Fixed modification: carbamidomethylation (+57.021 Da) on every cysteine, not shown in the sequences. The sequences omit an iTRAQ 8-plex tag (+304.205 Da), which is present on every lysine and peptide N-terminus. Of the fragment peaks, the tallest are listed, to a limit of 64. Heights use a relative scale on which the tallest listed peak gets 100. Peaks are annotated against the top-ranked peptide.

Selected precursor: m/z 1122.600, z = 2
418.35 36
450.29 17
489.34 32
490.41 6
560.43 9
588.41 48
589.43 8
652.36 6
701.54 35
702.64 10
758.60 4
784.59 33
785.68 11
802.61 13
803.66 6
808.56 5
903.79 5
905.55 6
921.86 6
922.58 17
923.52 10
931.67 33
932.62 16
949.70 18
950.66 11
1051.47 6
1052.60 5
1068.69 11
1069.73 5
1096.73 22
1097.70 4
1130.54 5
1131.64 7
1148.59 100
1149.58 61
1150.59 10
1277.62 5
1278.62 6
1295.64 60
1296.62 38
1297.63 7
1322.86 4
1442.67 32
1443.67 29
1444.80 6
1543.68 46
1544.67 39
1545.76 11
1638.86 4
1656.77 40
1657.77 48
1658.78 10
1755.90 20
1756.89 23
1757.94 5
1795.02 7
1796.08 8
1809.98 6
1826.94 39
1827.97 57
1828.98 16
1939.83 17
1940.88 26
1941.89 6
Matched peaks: 450.29 = y3 +FQR; 652.36 = y5 +SD; 808.56 = y7 +GV; 922.58 = y8 +N; 1051.47 = y9 +E; 1148.59 = y10 +P; 1295.64 = y11 +F; 1442.67 = y12 +F; 1543.68 = y13 +T; 1656.77 = y14 +L; 1755.90 = y15 +V; 1826.94 = y16 +A; 418.35 = b1 +I; 489.34 = b2 +A; 588.41 = b3 +V; 701.54 = b4 +L; 802.61 = b5 +T; 949.70 = b6 +F; 1096.73 = b7 +F; 1322.86 = b9 +PE; 1795.02 = b14; 1130.54 = y10-H2O; 1131.64 = y10-NH3; 1277.62 = y11-H2O; 1278.62 = y11-NH3; 1638.86 = y14-H2O; 1809.98 = y16-NH3; 784.59 = b5-H2O; 931.67 = b6-H2O; 560.43 = a3; 1068.69 = a7; 490.41 = b2 13C; 589.43 = b3 13C; 702.64 = b4 13C; 785.68 = b5-H2O 13C; 803.66 = b5 13C; 923.52 = y8 13C; 932.62 = b6-H2O 13C; 950.66 = b6 13C; 1052.60 = y9 13C; 1097.70 = b7 13C; 1149.58 = y10 13C; 1296.62 = y11 13C; 1443.67 = y12 13C; 1544.67 = y13 13C; 1657.77 = y14 13C; 1756.89 = y15 13C; 1796.08 = b14 13C
Proposed peptides:
* IAVLTFFPENGVSDFQR: 99%
PTMs: only the fixed ones | Calculated monoisotopic mass: 2243.1893 Da | Explained intensity: 84% | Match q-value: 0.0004

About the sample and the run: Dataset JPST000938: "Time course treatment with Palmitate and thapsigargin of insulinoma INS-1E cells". Sample source (organism): Rattus rattus. Recorded for this sample: material: INS-1E insulinoma cells; strain: INS-1E. Proteins were digested with trypsin. The instrument in this experiment was LTQ Orbitrap Velos; ions were fragmented by CID. Fragments were measured at unit resolution, so match them within 0.5 m/z.